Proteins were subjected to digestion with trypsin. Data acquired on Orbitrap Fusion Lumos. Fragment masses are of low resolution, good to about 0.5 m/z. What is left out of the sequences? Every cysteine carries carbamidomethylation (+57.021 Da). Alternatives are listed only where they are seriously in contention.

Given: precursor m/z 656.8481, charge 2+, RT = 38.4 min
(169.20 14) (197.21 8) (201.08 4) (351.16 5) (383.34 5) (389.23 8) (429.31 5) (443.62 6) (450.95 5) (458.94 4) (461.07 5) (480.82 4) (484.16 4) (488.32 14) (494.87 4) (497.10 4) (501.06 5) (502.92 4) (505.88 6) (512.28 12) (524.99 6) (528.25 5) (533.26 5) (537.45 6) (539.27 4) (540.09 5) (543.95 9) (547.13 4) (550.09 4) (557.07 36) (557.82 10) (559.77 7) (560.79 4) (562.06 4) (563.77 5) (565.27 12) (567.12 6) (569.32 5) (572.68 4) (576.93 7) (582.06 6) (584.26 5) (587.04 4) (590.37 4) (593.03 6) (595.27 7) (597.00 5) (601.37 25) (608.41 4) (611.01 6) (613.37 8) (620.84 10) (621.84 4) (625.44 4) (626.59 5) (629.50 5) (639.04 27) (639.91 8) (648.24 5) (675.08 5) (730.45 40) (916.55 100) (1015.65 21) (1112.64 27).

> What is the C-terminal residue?
R, that is, arginine.

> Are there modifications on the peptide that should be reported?
No, there is none to report.

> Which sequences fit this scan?
EAPVWELVVDR (near certain)

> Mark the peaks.
916.55 (y(7)+) | 730.45 (y(6)+) | 557.07 (y(9)++) | 1112.64 (y(9)+) | 601.37 (y(5)+) | 1015.65 (y(8)+) | 488.32 (y(4)+) | 565.27 (b(5)-H2O+) | 389.23 (y(3)+) | 201.08 (b(2)+)

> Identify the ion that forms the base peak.
The signal at m/z 916.55 is annotated y(7)+: the last 7 residues (WELVVDR), charge 1+.